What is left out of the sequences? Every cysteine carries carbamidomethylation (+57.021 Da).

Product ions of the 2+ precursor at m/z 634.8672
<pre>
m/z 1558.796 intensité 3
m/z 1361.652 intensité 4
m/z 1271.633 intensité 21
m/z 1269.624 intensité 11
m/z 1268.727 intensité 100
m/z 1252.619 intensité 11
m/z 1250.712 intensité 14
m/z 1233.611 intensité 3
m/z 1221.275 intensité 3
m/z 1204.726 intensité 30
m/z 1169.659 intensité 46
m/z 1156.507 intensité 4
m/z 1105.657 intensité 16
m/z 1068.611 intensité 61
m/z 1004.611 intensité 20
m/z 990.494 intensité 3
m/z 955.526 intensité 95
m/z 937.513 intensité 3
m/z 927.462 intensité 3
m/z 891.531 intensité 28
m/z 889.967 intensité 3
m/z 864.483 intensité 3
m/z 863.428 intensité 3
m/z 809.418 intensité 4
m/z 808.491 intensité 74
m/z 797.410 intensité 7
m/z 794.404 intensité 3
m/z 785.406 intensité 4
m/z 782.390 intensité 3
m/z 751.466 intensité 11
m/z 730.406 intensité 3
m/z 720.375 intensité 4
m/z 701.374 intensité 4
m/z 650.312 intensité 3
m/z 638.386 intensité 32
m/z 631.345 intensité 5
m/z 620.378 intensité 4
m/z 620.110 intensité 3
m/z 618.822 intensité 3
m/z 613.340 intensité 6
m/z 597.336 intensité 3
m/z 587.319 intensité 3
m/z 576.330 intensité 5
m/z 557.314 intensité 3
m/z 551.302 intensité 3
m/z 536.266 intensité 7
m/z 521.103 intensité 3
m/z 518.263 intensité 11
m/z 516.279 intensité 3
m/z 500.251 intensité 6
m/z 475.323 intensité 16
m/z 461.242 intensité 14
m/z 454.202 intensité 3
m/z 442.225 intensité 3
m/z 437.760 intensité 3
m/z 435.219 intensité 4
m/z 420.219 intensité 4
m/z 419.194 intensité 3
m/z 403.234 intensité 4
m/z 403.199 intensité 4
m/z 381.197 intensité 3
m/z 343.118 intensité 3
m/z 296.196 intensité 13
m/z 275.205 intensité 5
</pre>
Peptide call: VTIM[Oxidation]GIYSIKK
ID confidence: 99%
PTMs: oxidation on M4; Chemical formula: C58H101N13O16S; Precursor mass error: -0.9 ppm; Share of listed intensity explained: 74%; Bond coverage: 8 of 10; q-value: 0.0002; From protein: DNA replication licensing factor MCM5 (Mcm5, P49718); Residues: 263-273; Species: Mus musculus; Observed mass: 1267.720 Da; Order not fixed by the main ion series: S8-I9
Peak annotations:
  275.21 y2
  475.32 y4
  638.39 y5
  751.47 y6
  808.49 y7
  955.53 y8
  1068.61 y9
  1169.66 y10
  461.24 b4
  518.26 b5
  631.35 b6
  794.40 b7
  620.38 y5-H2O
  891.53 y8-CH4SO
  937.51 y8-H2O
  1004.61 y9-CH4SO
  1105.66 y10-CH4SO
  576.33 y10-H2O^2
  296.20 b3-H2O
  500.25 b5-H2O
  613.34 b6-H2O
  863.43 b8-H2O
  1268.73 parent
  419.19 TIM[Oxidation]G internal

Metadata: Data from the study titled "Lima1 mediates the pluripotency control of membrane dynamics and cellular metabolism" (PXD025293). The sample was taken from Mus musculus. Experimental condition: treatment: proximity-dependent biotinylation of Lima1 interactors; extract: anti-biotin antibody enrichment of biotinylated peptides. Cleavage enzyme: trypsin. Measurements were performed with timsTOF Pro as the instrument. Note that fragments of known charge are reported as if singly charged.